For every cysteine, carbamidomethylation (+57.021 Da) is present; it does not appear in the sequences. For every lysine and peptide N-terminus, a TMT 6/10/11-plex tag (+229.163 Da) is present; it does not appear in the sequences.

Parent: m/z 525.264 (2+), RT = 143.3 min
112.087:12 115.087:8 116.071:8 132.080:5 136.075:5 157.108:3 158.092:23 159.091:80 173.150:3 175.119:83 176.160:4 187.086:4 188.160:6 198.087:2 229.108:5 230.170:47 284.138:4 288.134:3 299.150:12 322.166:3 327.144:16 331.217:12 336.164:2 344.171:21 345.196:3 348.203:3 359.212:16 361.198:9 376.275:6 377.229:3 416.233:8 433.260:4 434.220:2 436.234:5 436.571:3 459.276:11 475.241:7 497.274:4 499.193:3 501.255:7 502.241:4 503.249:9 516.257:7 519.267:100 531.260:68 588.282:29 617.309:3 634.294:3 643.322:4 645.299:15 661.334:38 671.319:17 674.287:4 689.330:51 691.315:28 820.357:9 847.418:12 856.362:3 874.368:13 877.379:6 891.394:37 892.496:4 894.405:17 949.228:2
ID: EGN(deam)GTWR - firm, 99%
Modifications: deamidation on N3 | Monoisotopic mass: 1048.5141 Da | Matched intensity: 71% | Backbone bonds with an ion: 6 of 6 | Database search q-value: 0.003 | Protein's organism: Chlamydomonas reinhardtii | Neutral mass: 1048.513 Da | Order not shown by the fragments: none
Peak labels:
| m/z | ion |
|---|---|
| 112.087 | imm R-NH3 |
| 157.108 | y1-H2O |
| 158.092 | y1-NH3 |
| 159.091 | imm W |
| 175.119 | y1 |
| 230.170 | whole tag |
| 288.134 | internal-TW |
| 331.217 | a1 |
| 344.171 | y2-NH3 |
| 359.212 | b1 |
| 361.198 | y2 |
| 416.233 | b2 |
| 501.255 | y4-H2O |
| 502.241 | y4-NH3 |
| 516.257 | precursor-H2O++ |
| 519.267 | y4 |
| 531.260 | b3 |
| 588.282 | b4 |
| 634.294 | y5 |
| 661.334 | a5 |
| 671.319 | b5-H2O |
| 674.287 | y6-NH3 |
| 689.330 | b5 |
| 691.315 | y6 |

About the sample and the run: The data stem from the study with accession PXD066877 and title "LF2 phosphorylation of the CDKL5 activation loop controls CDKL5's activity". In terms of species, the sample is from Chlamydomonas reinhardtii. Experimental condition: method: TMT 6-plex, Q Exactive Plus. Peptides were produced with trypsin as the protease. How were the ions fragmented? By HCD.